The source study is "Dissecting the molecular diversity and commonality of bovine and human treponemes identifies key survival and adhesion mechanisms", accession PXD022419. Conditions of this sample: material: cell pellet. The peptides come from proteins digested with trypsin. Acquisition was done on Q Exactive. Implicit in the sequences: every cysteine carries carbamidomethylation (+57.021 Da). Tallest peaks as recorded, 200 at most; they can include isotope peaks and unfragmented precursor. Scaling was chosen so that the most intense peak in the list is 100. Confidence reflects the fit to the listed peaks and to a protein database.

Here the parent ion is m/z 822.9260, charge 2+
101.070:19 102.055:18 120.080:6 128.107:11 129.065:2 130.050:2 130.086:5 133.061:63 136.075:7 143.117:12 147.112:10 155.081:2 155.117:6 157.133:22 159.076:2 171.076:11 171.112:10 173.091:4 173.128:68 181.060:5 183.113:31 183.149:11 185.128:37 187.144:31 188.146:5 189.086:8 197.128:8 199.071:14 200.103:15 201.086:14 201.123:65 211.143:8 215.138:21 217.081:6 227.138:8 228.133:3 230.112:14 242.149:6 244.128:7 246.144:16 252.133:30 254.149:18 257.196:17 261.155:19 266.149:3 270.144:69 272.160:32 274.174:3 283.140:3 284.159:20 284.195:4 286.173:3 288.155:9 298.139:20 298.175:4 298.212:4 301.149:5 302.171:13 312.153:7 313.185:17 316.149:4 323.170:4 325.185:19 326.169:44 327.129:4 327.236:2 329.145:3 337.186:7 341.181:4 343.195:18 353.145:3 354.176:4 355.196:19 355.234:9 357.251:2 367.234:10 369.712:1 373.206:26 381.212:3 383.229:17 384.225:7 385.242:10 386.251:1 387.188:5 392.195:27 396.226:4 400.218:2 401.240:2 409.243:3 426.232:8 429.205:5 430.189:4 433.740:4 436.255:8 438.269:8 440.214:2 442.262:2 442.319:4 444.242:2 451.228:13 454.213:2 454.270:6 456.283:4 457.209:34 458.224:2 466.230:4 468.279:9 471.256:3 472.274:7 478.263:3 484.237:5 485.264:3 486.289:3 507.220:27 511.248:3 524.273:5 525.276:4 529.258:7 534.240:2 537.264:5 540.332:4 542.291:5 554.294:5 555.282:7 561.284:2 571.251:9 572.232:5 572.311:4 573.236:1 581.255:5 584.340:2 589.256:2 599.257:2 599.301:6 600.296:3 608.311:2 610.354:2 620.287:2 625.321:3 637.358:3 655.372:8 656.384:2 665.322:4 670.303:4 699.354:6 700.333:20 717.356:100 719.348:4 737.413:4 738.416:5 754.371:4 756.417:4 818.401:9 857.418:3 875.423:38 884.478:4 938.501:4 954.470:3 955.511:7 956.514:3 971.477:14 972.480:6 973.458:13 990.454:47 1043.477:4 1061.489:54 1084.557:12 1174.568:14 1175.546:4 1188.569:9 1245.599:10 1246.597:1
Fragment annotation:
133.061 y1
990.454 y9
185.128 b2
157.133 a2
101.070 imm(Q)
102.055 imm(E)
313.185 b3
246.144 y2
973.458 y9-NH3
1084.557 b11
655.372 b7
955.511 b10
384.225 b4
542.291 b6
524.273 b6-H2O
738.416 b8-H2O
884.478 b9
938.501 b10-NH3
316.149 y3-NH3
756.417 b8
525.276 b6-H2O iso1
637.358 b7-H2O
228.133 y2-H2O
485.264 b5
956.514 b10 iso1
561.284 y5
Best match: IAQATGLTQAEVESLN
How sure: very likely, 90%
Modified residues: none | Molecular formula: C69H117N19O27 | Share of listed intensity explained: 18% | Bond coverage: 12 of 15 | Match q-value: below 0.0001 | Stretches of unproven order: I1-A2, V12-S14
Apparently also in the isolation window: VTSIALADGTPLDMNK, 2+, precursor 823.43. Ions: y1 147.112, b2 201.123, y2 261.155, b3 288.155, y3 392.195, b4 401.240, b5 472.274, y4 507.220, y6 717.356, y7 818.401, y8 875.423, y10 1061.489, y11 1174.568